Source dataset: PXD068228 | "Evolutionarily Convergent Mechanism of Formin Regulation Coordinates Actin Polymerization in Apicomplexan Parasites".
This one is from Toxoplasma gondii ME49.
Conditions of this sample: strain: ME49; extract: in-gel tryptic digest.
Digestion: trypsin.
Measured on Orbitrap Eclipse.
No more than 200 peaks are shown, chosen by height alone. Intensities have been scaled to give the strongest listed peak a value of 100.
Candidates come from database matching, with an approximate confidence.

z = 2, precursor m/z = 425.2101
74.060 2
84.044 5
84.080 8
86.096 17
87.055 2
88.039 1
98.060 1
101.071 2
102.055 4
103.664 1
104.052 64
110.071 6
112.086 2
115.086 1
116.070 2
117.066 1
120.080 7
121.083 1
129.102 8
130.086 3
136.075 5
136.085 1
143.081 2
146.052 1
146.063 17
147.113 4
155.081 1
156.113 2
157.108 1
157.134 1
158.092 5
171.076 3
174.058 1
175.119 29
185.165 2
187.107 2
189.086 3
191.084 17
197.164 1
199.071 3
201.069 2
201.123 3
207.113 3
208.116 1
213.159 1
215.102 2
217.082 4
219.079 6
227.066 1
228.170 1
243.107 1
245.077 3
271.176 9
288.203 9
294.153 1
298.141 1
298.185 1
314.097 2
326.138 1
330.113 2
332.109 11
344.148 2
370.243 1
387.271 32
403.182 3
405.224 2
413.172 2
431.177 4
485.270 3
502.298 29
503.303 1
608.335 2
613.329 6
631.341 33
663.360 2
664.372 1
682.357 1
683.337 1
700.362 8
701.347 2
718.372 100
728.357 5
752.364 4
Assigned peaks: 175.119 [y(1)]; 288.203 [y(2)]; 387.271 [y(3)]; 502.298 [y(4)]; 631.341 [y(5)]; 718.372 [y(6)]; 219.079 [b(2)]; 157.108 [y(1)-H2O]; 158.092 [y(1)-NH3]; 271.176 [y(2)-NH3]; 370.243 [y(3)-NH3]; 485.270 [y(4)-NH3]; 613.329 [y(5)-H2O]; 700.362 [y(6)-H2O]; 701.347 [y(6)-NH3]; 201.069 [b(2)-H2O]; 330.113 [b(3)-H2O]; 191.084 [a(2)]; 185.165 [int. VL-CO]; 187.107 [int. DV-CO]; 189.086 [int. SE-CO]; 199.071 [int. SE-H2O]; 213.159 [int. VL]; 215.102 [int. DV]; 217.082 [int. SE]; 227.066 [int. ED-H2O]; 245.077 [int. ED]; 314.097 [int. SED-H2O]; 332.109 [int. SED]; 344.148 [int. EDV]; 431.177 [int. SEDV]; 84.044 [immonium E-H2O]; 86.096 [immonium L/I]; 88.039 [immonium D]; 102.055 [immonium E]; 104.052 [immonium M]; 112.086 [immonium R-NH3]; 503.303 [y(4) 13C]
Possible peptides:
1. MSEDVLR (almost certain, 99%)
Elemental formula: C34H60N10O13S; Calculated mass: 848.4062 Da; Backbone bonds with an ion: 6 of 6; Protein match: Transmembrane protein (TGME49_226380, S8EXL5); Location: 363-369; Residues the ladder does not order: none